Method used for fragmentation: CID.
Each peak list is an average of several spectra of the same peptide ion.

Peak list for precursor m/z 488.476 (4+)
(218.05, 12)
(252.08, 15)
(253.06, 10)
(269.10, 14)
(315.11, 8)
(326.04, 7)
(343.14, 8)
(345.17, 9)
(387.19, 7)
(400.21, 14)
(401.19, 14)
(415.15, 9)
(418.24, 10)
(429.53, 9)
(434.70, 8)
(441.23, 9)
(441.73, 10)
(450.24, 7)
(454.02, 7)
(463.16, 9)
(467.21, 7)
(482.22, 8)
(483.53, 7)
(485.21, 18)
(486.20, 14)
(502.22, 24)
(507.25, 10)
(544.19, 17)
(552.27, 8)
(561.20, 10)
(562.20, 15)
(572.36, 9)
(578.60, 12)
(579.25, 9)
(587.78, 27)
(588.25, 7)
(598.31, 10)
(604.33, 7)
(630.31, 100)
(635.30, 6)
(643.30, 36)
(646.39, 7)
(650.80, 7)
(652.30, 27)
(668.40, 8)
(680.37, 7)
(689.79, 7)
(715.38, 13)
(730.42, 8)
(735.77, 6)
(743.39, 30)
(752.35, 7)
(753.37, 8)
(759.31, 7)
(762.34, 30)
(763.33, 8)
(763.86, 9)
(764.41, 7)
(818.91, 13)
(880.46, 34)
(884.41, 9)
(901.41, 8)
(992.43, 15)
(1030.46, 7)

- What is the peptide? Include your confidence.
  C(cam)GPIGYEYMHIPDRDK
ID confidence: 99%

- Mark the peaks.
  y3 +RDK = 418.24 | y5 +PD = 630.31 | y6 +I = 743.39 | y7 +H = 880.46 | y9++ +YM = 587.78 | y10++ +E = 652.30 | y12++ +GY = 762.34 | y14+++ +PI = 578.60 | b2 +C(cam)G = 218.05 | b3 +P = 315.11 | b5 +IG = 485.21 | y3-H2O = 400.21 | y10-H2O++ = 643.30 | b5-H2O = 467.21 | b7-H2O = 759.31 | internal-MH = 269.10 | internal-EYMH = 561.20

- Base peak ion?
  It is y5 at m/z 630.31: the last 5 residues (PDRDK), charge 1+.

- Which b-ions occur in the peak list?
  b2, b3 and b5.